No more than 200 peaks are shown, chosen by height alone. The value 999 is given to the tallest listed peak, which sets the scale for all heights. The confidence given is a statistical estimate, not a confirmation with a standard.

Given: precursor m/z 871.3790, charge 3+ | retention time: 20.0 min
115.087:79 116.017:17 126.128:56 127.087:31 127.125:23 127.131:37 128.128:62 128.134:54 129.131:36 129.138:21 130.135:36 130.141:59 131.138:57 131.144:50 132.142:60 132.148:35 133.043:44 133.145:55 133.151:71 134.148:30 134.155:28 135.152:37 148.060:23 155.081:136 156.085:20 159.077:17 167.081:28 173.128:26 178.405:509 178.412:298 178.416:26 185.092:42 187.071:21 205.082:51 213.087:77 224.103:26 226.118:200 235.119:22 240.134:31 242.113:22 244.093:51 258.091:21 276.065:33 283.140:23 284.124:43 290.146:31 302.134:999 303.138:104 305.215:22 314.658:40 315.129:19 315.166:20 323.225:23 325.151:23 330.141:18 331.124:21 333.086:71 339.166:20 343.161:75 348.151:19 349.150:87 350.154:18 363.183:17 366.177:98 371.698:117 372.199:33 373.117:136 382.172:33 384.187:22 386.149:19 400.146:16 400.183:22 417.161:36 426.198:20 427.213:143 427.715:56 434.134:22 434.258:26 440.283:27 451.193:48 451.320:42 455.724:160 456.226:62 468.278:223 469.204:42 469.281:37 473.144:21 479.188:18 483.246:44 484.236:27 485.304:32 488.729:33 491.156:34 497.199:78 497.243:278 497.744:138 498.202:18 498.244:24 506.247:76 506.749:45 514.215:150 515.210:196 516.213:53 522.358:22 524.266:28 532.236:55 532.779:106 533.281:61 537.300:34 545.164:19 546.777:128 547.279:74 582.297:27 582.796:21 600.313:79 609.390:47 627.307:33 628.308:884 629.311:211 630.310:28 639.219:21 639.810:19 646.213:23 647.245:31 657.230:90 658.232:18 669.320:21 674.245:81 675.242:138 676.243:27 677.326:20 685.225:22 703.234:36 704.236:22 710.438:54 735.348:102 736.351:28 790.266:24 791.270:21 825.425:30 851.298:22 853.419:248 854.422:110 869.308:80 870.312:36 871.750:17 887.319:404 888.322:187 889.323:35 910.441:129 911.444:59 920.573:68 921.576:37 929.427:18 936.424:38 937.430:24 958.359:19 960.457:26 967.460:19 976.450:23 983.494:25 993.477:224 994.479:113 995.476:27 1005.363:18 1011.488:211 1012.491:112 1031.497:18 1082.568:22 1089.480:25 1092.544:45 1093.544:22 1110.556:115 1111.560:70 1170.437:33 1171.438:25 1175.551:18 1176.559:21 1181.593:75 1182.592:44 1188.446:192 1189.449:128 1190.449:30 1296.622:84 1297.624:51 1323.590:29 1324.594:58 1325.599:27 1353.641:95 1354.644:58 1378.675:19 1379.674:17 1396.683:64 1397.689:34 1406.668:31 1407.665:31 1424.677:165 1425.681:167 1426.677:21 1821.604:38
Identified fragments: 148.060: y1, 205.082: y2, 302.134: y3, 417.161: y4, 514.215: y5, 674.245: y6, 1188.446: y12, 468.278: b1, 628.308: b2, 853.419: b4, 910.441: b5, 1011.488: b6, 1110.556: b7, 1181.593: b8, 1296.622: b9, 1353.641: b10, 1424.677: b11, 187.071: y2-H2O, 284.124: y3-H2O, 1170.437: y12-H2O, 993.477: b6-H2O, 1092.544: b7-H2O, 1406.668: b11-H2O, 1407.665: b11-NH3, 440.283: a1, 600.313: a2, 825.425: a4, 983.494: a6, 1082.568: a7, 1396.683: a11, 127.087: int PG-CO, 155.081: int PG, 159.077: int GT, 167.081: int PS-H2O, 185.092: int PS, 213.087: int PD, 224.103: int PSG-H2O, 226.118: int PQ, 242.113: int PSG, 244.093: int ADG, 258.091: int C(cam)P, 276.065: int DC(cam), 283.140: int PQG, 315.129: int ADGA, 331.124: int GTGD, 333.086: int GDC(cam), 343.161: int VADG, 373.117: int DC(cam)P, 384.187: int PQGT, 386.149: int C(cam)PQ, 400.183: int PSGTG, 434.134: int TGDC(cam), 515.210: int PSGTGD, 133.043: immonium C(cam), 305.215: whole tag, 126.128: tag reporter, 127.125: tag reporter, 127.131: tag reporter, 128.128: tag reporter, 128.134: tag reporter, 129.131: tag reporter, 129.138: tag reporter, 130.135: tag reporter, 130.141: tag reporter, 131.138: tag reporter, 131.144: tag reporter, 132.142: tag reporter, 132.148: tag reporter, 133.145: tag reporter, 133.151: tag reporter, 134.148: tag reporter, 134.155: tag reporter, 135.152: tag reporter, 156.085: int PG M+1, 303.138: y3 M+1, 469.281: b1 M+1, 516.213: int PSGTGD M+1, 629.311: b2 M+1, 630.310: b2 M+2, 854.422: b4 M+1, 911.444: b5 M+1, 994.479: b6-H2O M+1, 995.476: b6-H2O M+2, 1012.491: b6 M+1, 1093.544: b7-H2O M+1, 1111.560: b7 M+1, 1171.438: y12-H2O M+1, 1182.592: b8 M+1, 1189.449: y12 M+1, 1190.449: y12 M+2, 1297.624: b9 M+1, 1354.644: b10 M+1, 1397.689: a11 M+1, 1425.681: b11 M+1, 1426.677: b11 M+2
Top hit: (tmtpro)-YC(cam)PQGTVADGAPSGTGDC(cam)PDPGE (99%)
Species: Homo sapiens; Neutral mass: 2611.115 Da; Residues whose order the peaks leave open: P3-Q4, P12-D17

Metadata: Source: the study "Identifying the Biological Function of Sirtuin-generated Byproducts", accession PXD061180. Source species: Homo sapiens. Sample details: strain: HCT116; material: cell lysate; extract: soluble fraction after 48-58 °C heat gradient; multiplexed treatments: water control, O-acetyl-ADP-ribose, ADP-ribose, nicotinamide, NAD, AMP (1 mM each). Proteolytic enzyme: trypsin. The instrument was Orbitrap Fusion Lumos, and the fragmentation method was HCD.